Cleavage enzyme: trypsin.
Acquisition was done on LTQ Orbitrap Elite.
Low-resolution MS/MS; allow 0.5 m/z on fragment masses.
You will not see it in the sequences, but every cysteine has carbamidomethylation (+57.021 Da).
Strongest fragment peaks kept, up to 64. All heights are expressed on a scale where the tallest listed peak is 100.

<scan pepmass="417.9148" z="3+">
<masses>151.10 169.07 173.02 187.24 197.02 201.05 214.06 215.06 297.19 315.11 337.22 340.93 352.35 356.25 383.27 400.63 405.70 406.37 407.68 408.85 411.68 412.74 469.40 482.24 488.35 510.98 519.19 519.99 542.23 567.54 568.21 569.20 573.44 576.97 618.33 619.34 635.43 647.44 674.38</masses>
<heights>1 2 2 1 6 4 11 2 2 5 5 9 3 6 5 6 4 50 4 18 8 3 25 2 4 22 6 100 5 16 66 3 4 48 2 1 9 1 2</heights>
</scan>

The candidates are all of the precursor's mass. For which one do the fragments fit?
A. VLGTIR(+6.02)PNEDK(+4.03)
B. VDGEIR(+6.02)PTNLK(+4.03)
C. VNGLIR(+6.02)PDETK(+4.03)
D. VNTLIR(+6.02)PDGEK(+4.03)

D, VNTLIR(+6.02)PDGEK(+4.03). Matching b and y ions: 3 for A, 4 for B, 5 for C and 12 for D.

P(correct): 99%
Labelled peaks: 337.22 y3; 356.25 y6(2+); 469.40 y8(2+); 519.99 y9(2+); 576.97 y10(2+); 214.06 b2; 315.11 b3; 352.35 b6(2+); 400.63 b7(2+); 510.98 y9-H2O(2+); 340.93 y9-H2O(3+); 197.02 b2-NH3; 297.19 b3-H2O